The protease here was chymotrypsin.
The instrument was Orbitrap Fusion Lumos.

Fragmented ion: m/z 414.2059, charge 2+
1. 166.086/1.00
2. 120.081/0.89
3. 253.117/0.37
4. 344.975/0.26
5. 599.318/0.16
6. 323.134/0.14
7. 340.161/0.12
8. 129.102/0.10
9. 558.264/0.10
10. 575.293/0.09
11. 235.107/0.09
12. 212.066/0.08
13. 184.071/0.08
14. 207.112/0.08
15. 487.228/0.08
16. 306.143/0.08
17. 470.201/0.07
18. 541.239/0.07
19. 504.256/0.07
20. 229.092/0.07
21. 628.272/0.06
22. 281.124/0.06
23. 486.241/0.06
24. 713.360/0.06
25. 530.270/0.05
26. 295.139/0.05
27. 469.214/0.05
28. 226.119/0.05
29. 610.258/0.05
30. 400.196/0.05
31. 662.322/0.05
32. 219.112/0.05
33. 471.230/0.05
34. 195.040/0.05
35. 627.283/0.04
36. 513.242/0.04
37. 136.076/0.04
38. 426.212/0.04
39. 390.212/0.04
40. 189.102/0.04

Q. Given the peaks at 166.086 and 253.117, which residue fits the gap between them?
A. The peaks are 87.031 apart, matching serine (S) with residue mass 87.032.

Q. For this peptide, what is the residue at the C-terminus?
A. Phenylalanine, F.

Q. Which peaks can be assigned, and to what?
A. 166.09 = y1, 253.12 = y2, 599.32 = y5, 713.36 = y6, 229.09 = b2, 504.26 = b4, 575.29 = b5, 662.32 = b6, 235.11 = y2-H2O, 306.14 = y3-H2O, 212.07 = b2-NH3, 340.16 = b3-NH3, 486.24 = b4-H2O, 487.23 = b4-NH3, 558.26 = b5-NH3, 219.11 = int FA, 390.21 = int NKF, 120.08 = Imm-F

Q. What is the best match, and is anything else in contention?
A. NNKFASF
Chance of being right: 99%

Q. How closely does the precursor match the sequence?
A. The error is -0.1 ppm, given a calculated m/z of 414.2060.

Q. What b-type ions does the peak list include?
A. b2, b4, b5 and b6.

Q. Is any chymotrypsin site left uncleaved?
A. Cleavage was missed after F4, for a total of 1.

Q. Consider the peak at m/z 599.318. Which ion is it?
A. m/z 599.318 corresponds to y5, i.e. the last 5 residues (KFASF), charge 1+.